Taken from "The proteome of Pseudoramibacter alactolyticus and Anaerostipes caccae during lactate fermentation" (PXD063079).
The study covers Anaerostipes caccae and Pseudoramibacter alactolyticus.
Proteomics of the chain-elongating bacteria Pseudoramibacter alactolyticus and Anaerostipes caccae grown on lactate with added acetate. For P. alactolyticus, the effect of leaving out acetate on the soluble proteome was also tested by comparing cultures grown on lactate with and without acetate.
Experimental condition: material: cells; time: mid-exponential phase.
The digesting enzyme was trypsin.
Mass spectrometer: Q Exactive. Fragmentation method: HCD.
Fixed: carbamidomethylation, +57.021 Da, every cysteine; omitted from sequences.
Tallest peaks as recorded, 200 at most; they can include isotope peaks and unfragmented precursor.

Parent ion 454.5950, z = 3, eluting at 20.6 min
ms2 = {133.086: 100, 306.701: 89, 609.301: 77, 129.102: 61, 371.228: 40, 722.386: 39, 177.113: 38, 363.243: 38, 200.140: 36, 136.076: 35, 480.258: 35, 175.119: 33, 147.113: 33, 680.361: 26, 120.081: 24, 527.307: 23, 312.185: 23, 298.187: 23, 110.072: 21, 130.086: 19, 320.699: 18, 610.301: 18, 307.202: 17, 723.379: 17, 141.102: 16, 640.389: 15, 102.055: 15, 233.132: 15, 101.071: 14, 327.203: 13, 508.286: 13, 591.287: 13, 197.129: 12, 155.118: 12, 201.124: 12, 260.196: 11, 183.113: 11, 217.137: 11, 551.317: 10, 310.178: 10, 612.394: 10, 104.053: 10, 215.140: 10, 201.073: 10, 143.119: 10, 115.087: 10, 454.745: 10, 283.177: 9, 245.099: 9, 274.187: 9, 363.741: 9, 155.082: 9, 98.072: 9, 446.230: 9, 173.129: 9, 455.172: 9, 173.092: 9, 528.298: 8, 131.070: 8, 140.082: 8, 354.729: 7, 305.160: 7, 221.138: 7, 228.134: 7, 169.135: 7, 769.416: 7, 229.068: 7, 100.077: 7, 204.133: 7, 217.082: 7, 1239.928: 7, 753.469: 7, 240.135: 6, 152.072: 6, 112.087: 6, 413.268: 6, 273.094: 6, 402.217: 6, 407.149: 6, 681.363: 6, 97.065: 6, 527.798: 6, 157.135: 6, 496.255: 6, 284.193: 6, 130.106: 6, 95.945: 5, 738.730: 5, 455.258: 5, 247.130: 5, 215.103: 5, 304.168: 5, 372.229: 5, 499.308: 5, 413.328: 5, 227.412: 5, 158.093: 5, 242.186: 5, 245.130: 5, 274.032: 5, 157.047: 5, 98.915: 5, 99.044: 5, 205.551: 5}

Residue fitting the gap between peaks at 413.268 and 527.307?
The spacing of 114.039 matches asparagine (N), whose residue mass is 114.043.

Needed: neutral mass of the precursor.
1360.763 Da, from (m/z − 1.00728) × 3.

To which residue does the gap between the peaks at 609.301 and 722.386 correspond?
With a residue mass of 113.084, leucine or isoleucine (L/I) matches the gap of 113.085.

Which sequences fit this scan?
RKQNIIESAFR - 99%

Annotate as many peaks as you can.
immonium Q: 101.071
immonium E: 102.055
immonium R-NH3: 112.087
immonium F: 120.081
y1-NH3: 158.093
y1: 175.119
y2-NH3: 305.160
b5-NH3++: 312.185
b5++: 320.699
b3: 413.268
y4: 480.258
a4: 499.308
b4: 527.307
y5-H2O: 591.287
y5: 609.301
y5 isotope: 610.301
a5: 612.394
b5: 640.389
y6: 722.386
b6: 753.469

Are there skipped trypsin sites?
2: after R1 and K2.

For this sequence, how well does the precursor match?
The calculated m/z equals 454.5931; accordingly, the error equals +4.1 ppm.

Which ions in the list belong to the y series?
y1, y4, y5 and y6.

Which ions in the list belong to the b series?
b3, b4, b5 and b6.